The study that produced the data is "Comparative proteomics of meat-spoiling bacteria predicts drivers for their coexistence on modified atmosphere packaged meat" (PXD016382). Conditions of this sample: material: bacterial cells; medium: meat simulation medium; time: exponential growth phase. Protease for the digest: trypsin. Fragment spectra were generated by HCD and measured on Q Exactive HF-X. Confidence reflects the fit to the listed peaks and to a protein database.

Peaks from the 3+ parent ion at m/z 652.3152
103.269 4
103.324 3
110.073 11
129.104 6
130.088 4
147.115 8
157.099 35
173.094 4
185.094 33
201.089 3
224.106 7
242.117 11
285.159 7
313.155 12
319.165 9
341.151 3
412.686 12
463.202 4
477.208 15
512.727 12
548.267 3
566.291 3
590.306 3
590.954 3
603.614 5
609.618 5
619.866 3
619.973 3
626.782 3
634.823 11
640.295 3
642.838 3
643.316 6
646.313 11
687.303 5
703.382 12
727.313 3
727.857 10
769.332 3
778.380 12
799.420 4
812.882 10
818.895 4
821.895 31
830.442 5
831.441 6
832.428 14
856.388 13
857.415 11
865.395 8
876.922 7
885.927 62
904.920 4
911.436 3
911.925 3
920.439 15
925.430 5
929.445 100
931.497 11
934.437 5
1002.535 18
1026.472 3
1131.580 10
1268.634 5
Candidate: PSGASTGEHEAVELRDGDK, 0.99
Modifications: none
Elemental formula: C79H127N25O33
Share of listed intensity explained: 82%
Bond coverage: 14 of 18
Neutral mass: 1953.924 Da
Stretches of unproven order: G7-E8, L14-D16, G17-D18
Interpreted peaks: 147.12 y1; 319.17 y3; 703.38 y6; 832.43 y7; 931.50 y8; 1002.54 y9; 1131.58 y10; 566.29 y10(2+); 1268.63 y11; 634.82 y11(2+); 727.86 y13(2+); 778.38 y14(2+); 821.90 y15(2+); 857.42 y16(2+); 885.93 y17(2+); 590.95 y17(3+); 929.45 y18(2+); 185.09 b2; 242.12 b3; 313.16 b4; 687.30 b8; 412.69 b9(2+); 477.21 b10(2+); 512.73 b11(2+); 626.78 b13(2+); 818.90 b16(2+); 904.92 b18(2+); 129.10 y1-H2O; 130.09 y1-NH3; 876.92 y17-H2O(2+); 920.44 y18-H2O(2+); 224.11 b3-H2O; 157.10 a2; 285.16 a4; 646.31 precursor-H2O(3+); 173.09 internal EA-CO; 201.09 internal EA; 110.07 imm H